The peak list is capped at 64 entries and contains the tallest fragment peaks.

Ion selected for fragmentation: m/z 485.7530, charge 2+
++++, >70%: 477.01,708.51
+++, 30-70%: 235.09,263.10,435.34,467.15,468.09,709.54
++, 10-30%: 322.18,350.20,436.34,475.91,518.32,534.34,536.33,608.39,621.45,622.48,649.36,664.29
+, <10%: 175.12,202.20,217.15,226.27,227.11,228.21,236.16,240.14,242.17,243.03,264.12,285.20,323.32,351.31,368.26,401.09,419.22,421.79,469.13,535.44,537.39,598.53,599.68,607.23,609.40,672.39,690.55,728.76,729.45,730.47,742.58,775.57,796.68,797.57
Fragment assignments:
* 175.12 = y1
* 235.09 = a2
* 263.10 = b2
* 322.18 = a3 or y2
* 350.20 = b3
* 419.22 = b4-H2O
* 435.34 = y3
* 436.34 = y3+i
* 477.01 = parent-H2O²⁺
* 518.32 = b5-H2O
* 534.34 = y4
* 535.44 = y4+i
* 536.33 = b5
* 537.39 = b5+i
* 621.45 = y5
* 622.48 = y5+i
* 649.36 = b6
* 690.55 = y6-H2O
* 708.51 = y6
* 709.54 = y6+i
Potential peptides:
1. DFSSVIFR (99%)
Calculated monoisotopic mass: 969.4920 Da; Explained intensity: 70%; Cleavages seen: 6 of 7; Precursor neutral mass: 969.491 Da

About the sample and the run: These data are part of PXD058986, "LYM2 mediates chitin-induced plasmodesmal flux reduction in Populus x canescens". This sample is of Populus tremula x Populus alba origin. Experimental condition: strain: INRA 717-1B4; material: leaf; extract: chitin bead affinity pull-down, SDS-PAGE gel slice in-gel tryptic digest. Cleavage enzyme: trypsin. Note that the instrument was LTQ Orbitrap Velos. Fragment tolerance: 0.5 m/z.